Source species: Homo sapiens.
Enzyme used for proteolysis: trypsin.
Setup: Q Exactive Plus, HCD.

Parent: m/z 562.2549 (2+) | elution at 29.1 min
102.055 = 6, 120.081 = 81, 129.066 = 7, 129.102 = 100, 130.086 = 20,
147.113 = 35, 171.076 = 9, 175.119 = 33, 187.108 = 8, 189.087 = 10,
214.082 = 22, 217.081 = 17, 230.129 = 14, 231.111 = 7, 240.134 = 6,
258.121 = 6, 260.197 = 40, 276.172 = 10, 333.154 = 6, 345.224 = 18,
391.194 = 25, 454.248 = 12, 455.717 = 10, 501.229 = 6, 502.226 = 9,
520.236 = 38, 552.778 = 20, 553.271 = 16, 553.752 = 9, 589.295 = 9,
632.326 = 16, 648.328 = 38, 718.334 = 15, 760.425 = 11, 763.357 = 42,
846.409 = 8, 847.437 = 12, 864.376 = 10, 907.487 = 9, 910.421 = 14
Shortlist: {"[+27.9949]-ANFDKESER": "85%"}
Modifications: formylation on the N-terminus
Elemental formula: C46H70N14O19
Monoisotopic mass: 1122.4942 Da
Matched intensity: 45%
Bonds covered: 6 of 8
Species: Homo sapiens
Neutral mass: 1122.495 Da
Marked peaks: y1+ +R (175.12); y3+ +SE (391.19); y4+ +E (520.24); y5+ +K (648.33); y6+ +D (763.36); y7+ +F (910.42); y7++ (455.72); b2+ +[+27.9949]-AN (214.08); y4-H2O+ (502.23); a3+ (333.15); ES-CO internal (189.09); ES internal (217.08); E immonium (102.06); F immonium (120.08)